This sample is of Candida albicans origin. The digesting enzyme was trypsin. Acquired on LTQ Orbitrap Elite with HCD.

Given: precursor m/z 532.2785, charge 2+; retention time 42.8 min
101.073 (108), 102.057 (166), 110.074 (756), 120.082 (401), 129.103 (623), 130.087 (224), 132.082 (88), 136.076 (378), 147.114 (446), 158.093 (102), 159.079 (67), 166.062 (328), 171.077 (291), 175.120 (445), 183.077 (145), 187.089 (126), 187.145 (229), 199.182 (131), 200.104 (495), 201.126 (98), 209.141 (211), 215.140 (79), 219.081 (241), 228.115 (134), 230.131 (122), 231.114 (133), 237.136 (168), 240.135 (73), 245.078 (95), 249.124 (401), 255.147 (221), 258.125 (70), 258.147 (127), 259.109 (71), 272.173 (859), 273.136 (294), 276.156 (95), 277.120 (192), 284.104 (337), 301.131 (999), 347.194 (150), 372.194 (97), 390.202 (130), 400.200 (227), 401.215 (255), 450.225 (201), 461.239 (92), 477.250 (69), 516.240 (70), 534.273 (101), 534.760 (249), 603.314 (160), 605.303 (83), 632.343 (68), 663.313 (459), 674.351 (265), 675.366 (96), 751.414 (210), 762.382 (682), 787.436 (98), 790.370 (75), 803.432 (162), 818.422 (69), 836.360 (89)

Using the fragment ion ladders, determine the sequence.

Precursor at m/z 532.2785 and 2+, hence neutral mass 1062.542 Da.

The y-ion series, read from the C-terminus, with a start of 19.018 (water plus a proton):
y1 147.114: +128.096 = K
y2 276.156: +129.042 = E
y? 787.436: +511.280 = a stretch of undetermined residues
Mass difference, last y ion to MH+: 276.11 = a gap consistent with E + F

b series, N-terminal residue first, counted from a proton (1.007):
b2 277.120: +276.113 = a gap consistent with E + F
b3 390.202: +113.082 = L/I
b4 461.239: +71.037 = A
b6 603.314: +142.075 = perhaps A + A
b7 674.351: +71.037 = A
From the last b ion to the whole peptide (MH+, less water): 371.19 = a stretch of undetermined residues

Between the cleavages of b 674.351 and y 276.156, by the precursor mass: 114.05 = N

Combined: <gap 276.113>LA<gap 142.075>ANEK. These steps give only the mass of each gap. L stands for leucine or isoleucine, which have the same mass.

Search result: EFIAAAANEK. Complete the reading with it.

276.113 Da is EF, whose residues add up to 276.111.
142.075 Da is AA, whose residues add up to 142.074.
The whole peptide comes to 1062.535 Da, against 1062.542 measured.

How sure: 0.99
Labelled peaks:
- 120.082: immonium F
- 129.103: y1-H2O
- 130.087: y1-NH3
- 147.114: y1
- 249.124: a2
- 258.125: y5-NH3++
- 258.147: y2-H2O
- 259.109: b2-H2O
- 276.156: y2
- 277.120: b2
- 372.194: b3-H2O
- 390.202: b3
- 461.239: b4
- 603.314: b6
- 674.351: b7
- 787.436: y8
Further peaks fit a co-eluting peptide: YHVFDEPR (2+, m/z 531.76): y1 175.120, y2 272.173, b2 301.131, b3 400.200, y3 401.215, y4 516.240, y5 663.313, y6 762.382